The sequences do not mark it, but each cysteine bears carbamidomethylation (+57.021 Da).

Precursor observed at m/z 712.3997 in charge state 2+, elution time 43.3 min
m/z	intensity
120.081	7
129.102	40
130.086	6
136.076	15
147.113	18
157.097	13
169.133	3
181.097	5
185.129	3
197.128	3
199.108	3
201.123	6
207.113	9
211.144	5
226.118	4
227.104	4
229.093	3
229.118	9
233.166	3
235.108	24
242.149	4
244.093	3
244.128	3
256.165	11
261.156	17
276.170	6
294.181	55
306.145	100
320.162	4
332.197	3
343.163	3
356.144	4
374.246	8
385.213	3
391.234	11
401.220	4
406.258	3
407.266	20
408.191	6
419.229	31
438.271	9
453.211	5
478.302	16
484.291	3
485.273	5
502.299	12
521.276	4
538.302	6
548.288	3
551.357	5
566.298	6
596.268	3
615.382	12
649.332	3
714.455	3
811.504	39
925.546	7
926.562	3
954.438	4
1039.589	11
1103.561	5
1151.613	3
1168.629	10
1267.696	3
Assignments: 147.113 [y1 +K]; 261.156 [y2 +N]; 502.299 [y4 +QI]; 615.382 [y5 +L]; 714.455 [y6 +V]; 811.504 [y7 +P]; 406.258 [y7^2]; 925.546 [y8 +N]; 1039.589 [y9 +N]; 1168.629 [y10 +E]; 1267.696 [y11 +V]; 157.097 [b2 +GV]; 256.165 [b3 +V]; 385.213 [b4 +E]; 130.086 [y1-NH3]; 244.128 [y2-NH3]; 484.291 [y4-H2O]; 485.273 [y4-NH3]; 1151.613 [y10-NH3]; 596.268 [b6-NH3]; 129.102 [a2]; 343.163 [VEN internal]; 438.271 [PVLQ internal]; 551.357 [PVLQI internal]
ID: GVVENNPVLQINK 99%
Mods: none | Chemical formula: C62H106N18O20 | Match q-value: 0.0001 | Precursor neutral mass: 1422.785 Da | Order not fixed by the main ion series: G1-V2, Q10-I11

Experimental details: Sample details: organism: Metallosphaera javensis; material: whole cells; treatment: none (host monoculture). Proteins were digested with trypsin. Recorded with HCD fragmentation (instrument: Orbitrap Exploris 480).